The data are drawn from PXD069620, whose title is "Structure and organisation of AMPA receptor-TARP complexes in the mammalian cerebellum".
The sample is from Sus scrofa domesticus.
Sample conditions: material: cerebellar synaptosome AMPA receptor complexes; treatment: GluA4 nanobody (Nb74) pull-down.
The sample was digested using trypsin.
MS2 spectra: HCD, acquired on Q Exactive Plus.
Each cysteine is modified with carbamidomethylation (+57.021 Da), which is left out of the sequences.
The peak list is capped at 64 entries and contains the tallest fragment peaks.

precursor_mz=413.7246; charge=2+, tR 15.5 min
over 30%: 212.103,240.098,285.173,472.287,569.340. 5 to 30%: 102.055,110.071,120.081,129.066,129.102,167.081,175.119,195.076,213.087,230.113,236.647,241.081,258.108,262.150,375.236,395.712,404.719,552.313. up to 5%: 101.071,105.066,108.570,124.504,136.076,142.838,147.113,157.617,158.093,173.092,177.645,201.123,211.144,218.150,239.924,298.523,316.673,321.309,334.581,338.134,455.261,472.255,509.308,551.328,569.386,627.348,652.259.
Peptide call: QEPPISR
Confidence: very high
Precursor error: +0.2 ppm; Backbone bonds with an ion: 5 of 6; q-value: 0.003; Precursor neutral mass: 825.435 Da
Peak labels: a1 at 101.071 | imm(E) at 102.055 | y1-NH3 at 158.093 | y1 at 175.119 | int IS at 201.123 | int PI at 211.144 | a2 at 230.113 | y4^2 at 236.647 | b2-H2O at 240.098 | b2-NH3 at 241.081 | b2 at 258.108 | y2 at 262.150 | y5^2 at 285.173 | b3-NH3 at 338.134 | y3 at 375.236 | parent-H2O^2 at 404.719 | y4-NH3 at 455.261 | y4 at 472.287 | y5-H2O at 551.328 | y5-NH3 at 552.313 | y5 at 569.340